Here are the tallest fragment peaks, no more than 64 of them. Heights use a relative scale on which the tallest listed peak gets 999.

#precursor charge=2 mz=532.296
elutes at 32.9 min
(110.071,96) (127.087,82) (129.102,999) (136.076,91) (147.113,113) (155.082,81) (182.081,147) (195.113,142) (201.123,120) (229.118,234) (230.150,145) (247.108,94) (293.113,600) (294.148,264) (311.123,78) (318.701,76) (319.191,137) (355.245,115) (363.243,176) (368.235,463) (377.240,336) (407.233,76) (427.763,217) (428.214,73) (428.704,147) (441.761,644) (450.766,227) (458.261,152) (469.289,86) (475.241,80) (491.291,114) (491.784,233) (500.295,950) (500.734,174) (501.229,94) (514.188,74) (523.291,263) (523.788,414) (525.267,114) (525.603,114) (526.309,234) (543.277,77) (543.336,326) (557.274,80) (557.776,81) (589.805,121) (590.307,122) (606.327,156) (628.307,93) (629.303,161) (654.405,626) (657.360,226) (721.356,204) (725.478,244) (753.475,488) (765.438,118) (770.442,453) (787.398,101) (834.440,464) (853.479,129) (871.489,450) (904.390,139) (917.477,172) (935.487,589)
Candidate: KTLDQAIM(ox)K (prob. 0.99)
Chemical formula: C45H82N12O15S | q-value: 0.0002 | Protein: DNA repair protein RAD50 (RAD50, Q92878) | Residues: 1126-1134 | Neutral mass: 1062.577 Da | Order taken from the database: Q5-A6
Peak labels: y1-H2O = 129.102, y1 = 147.113, b2 = 230.150, y2 = 294.148, y3 = 407.233, int. LDQA = 428.214, b4 = 458.261, precursor-CH4SO 2+ = 500.295, precursor-H2O 2+ = 523.291, y5 = 606.327, b6 = 657.360, y6 = 721.356, b7 = 770.442, y7 = 834.440, b8-CH4SO = 853.479, y8-CH4SO = 871.489, b8 = 917.477, y8 = 935.487

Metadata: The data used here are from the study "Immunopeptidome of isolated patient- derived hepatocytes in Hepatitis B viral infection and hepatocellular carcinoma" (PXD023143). The sample under study is from Homo sapiens. Sample conditions: extract: HLA-I bound peptides (immunoprecipitation). Digestion protocol: none (no protease). The instrument in this experiment was Orbitrap Fusion Lumos; ions were fragmented by HCD.